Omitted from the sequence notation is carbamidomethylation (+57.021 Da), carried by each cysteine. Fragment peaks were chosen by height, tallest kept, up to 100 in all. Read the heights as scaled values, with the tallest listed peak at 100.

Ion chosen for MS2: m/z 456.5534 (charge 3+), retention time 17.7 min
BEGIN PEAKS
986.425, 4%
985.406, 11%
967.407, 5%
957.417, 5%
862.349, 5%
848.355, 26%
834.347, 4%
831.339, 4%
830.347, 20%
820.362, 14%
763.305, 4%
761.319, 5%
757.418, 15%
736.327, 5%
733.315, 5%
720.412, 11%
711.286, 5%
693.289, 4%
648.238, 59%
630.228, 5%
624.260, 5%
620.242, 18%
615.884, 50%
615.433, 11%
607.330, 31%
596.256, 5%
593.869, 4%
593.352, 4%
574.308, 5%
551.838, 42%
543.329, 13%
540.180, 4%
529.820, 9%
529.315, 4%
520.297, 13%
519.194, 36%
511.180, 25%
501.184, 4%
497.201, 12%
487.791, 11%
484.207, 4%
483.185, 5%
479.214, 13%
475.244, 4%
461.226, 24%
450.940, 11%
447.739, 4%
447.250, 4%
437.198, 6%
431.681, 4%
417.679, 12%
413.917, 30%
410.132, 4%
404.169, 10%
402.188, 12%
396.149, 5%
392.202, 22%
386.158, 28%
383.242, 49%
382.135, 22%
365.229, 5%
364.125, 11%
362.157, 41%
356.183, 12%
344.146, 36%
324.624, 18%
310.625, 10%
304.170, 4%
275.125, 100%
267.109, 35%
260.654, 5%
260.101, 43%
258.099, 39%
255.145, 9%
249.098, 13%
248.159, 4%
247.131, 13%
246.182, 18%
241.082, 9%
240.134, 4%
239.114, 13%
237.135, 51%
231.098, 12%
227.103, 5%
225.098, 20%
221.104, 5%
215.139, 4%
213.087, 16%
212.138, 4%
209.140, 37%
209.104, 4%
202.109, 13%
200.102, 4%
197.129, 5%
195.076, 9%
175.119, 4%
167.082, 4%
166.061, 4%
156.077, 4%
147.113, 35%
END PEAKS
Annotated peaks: 147.113 is y1 +K | 246.182 is y2 +V | 383.242 is y3 +H | 520.297 is y4 +H | 260.654 is y4++ | 607.330 is y5 +S | 304.170 is y5++ | 720.412 is y6 +I | 275.125 is b2 +HH | 404.169 is b3 +E | 519.194 is b4 +D | 260.101 is b4++ | 648.238 is b5 +E | 324.624 is b5++ | 761.319 is b6 +I | 848.355 is b7 +S | 985.406 is b8 +H | 365.229 is y3-H2O | 386.158 is b3-H2O | 501.184 is b4-H2O | 630.228 is b5-H2O | 830.347 is b7-H2O | 967.407 is b8-H2O | 484.207 is b8-H2O++ | 247.131 is a2 | 620.242 is a5 | 820.362 is a7 | 957.417 is a8 | 344.146 is internal-SHH-H2O | 362.157 is internal-SHH | 364.125 is internal-HED-H2O | 382.135 is internal-HED | 461.226 is internal-SHHV | 475.244 is internal-ISHH | 511.180 is internal-HEDE
Top candidate: HHEDEISHHVK (0.99)
Modifications: none | Chemical formula: C58H86N20O19 | Calculated mass: 1366.6378 Da | Matched intensity: 51% | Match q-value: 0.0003 | From protein: ATPase inhibitor, mitochondrial (ATP5IF1, F6ZXT0) | Residues: 73-83 | Protein's organism: Equus caballus | Precursor neutral mass: 1366.638 Da | Order taken from the database: none

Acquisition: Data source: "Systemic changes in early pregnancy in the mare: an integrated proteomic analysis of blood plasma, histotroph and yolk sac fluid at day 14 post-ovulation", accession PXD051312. The sample originates from Equus caballus. Protein cleavage by trypsin. Fragmentation | HCD.